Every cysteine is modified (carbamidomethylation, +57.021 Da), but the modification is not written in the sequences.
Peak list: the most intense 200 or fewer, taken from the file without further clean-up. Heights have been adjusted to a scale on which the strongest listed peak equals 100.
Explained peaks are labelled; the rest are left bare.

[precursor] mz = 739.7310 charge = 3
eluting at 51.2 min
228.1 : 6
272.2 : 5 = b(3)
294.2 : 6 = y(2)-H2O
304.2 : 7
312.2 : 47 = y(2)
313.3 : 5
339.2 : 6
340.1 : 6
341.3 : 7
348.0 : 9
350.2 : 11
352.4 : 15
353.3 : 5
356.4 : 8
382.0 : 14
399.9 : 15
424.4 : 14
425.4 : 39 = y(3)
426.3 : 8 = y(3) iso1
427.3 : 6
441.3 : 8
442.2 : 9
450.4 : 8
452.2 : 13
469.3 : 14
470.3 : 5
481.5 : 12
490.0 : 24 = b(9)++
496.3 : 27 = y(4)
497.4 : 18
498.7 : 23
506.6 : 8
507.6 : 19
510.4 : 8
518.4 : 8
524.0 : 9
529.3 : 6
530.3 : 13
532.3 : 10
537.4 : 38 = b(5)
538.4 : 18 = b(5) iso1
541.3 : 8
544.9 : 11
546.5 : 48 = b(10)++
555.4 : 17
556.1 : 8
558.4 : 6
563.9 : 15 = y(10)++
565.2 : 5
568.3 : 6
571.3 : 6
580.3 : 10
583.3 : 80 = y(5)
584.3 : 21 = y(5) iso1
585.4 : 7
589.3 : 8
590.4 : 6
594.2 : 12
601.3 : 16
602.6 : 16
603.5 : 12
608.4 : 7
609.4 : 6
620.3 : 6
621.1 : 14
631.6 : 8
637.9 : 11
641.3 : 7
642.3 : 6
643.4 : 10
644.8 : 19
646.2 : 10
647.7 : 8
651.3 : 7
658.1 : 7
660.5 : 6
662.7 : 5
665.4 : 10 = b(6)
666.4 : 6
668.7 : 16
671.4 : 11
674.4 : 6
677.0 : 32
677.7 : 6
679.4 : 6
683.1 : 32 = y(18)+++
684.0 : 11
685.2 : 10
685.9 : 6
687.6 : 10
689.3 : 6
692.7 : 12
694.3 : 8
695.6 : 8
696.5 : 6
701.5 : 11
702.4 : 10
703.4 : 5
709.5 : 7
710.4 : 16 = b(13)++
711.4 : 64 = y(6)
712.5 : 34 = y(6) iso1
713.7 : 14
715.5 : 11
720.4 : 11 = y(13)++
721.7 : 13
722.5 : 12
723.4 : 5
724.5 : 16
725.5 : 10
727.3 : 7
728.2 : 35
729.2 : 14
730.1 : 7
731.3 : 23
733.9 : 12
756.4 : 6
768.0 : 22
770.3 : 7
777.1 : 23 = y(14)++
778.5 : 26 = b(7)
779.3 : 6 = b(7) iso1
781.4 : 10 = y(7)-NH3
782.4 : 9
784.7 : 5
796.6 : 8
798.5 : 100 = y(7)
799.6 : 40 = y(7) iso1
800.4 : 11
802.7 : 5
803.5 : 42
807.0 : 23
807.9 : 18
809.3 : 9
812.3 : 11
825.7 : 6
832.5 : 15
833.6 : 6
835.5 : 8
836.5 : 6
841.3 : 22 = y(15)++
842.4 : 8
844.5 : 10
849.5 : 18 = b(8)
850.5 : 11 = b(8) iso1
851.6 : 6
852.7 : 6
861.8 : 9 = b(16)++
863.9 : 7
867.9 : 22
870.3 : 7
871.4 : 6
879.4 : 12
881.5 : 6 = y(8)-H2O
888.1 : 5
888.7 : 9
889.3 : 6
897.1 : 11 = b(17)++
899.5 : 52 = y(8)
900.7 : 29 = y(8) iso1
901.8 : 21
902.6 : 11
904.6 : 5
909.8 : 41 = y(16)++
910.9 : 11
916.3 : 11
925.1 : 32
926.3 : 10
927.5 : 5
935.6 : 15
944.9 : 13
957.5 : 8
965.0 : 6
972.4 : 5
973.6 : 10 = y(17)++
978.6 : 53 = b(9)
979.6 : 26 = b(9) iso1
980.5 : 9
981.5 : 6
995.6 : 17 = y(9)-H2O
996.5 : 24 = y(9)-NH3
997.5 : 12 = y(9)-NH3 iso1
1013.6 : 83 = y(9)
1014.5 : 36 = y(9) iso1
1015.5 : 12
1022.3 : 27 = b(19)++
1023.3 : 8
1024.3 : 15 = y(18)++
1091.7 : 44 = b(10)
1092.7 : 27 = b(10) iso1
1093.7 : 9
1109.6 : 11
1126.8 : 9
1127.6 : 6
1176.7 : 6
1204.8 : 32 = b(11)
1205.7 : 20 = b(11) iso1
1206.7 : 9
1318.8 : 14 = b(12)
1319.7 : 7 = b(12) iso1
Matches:
1. GLTQHQLAELLNTSQSAIHR	99%
Modified residues: none | Molecular formula: C94H157N31O31 | Monoisotopic mass: 2216.1662 Da | Precursor mass error: +2.3 ppm | Backbone bonds with an ion: 18 of 19 | Observed mass: 2216.171 Da | Order not shown by the fragments: G1-L2

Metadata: Organism: Cutibacterium granulosum DSM 20700. enzyme=trypsin. The peptide ions were fragmented by CID; the mass spectrometer was Orbitrap Fusion Lumos. The fragment scans are low resolution (about ±0.5 m/z).